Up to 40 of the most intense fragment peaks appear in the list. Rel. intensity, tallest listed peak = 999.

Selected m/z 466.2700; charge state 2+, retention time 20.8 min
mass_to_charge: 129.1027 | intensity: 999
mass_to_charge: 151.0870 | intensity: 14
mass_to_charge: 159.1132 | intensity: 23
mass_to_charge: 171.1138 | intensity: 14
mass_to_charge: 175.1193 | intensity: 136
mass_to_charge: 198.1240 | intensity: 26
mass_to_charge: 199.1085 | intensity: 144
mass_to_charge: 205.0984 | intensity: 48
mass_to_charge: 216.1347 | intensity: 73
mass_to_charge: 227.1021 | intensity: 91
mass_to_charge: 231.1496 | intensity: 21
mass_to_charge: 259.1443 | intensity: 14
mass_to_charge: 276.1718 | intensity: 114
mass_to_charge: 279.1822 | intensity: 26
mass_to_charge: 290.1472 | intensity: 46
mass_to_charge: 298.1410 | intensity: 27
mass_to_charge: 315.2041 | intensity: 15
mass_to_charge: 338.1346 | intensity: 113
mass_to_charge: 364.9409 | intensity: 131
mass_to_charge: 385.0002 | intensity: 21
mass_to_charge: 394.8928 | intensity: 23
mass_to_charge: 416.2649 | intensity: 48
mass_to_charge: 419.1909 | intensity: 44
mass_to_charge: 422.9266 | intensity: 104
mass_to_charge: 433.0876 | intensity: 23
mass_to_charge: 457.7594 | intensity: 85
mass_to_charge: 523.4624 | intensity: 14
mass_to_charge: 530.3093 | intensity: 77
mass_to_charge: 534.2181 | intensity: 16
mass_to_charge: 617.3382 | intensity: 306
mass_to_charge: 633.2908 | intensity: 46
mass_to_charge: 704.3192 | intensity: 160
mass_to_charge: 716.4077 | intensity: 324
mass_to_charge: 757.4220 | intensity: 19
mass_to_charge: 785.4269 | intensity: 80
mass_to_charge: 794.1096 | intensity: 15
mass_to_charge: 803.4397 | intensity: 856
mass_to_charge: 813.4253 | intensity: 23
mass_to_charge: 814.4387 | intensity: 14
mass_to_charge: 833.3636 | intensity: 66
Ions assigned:
175.1193,y1+ +R
416.2649,y4+ +GAL
530.3093,y5+ +N
617.3382,y6+ +S
716.4077,y7+ +V
803.4397,y8+ +S
216.1347,b2+ +KS
315.2041,b3+ +V
757.4220,b8+
785.4269,y8-H2O+
198.1240,b2-H2O+
199.1085,b2-NH3+
457.7594,prec-NH3++
Plausible peptides:
1. KSVSNGALR: 99%
Mods: none
Elemental formula: C38H70N14O13
Calculated monoisotopic mass: 930.5247 Da
Share of listed intensity explained: 49%
Species: Homo sapiens

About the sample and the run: Derived from Homo sapiens. Proteins were proteolysed with trypsin. The fragments were produced by HCD.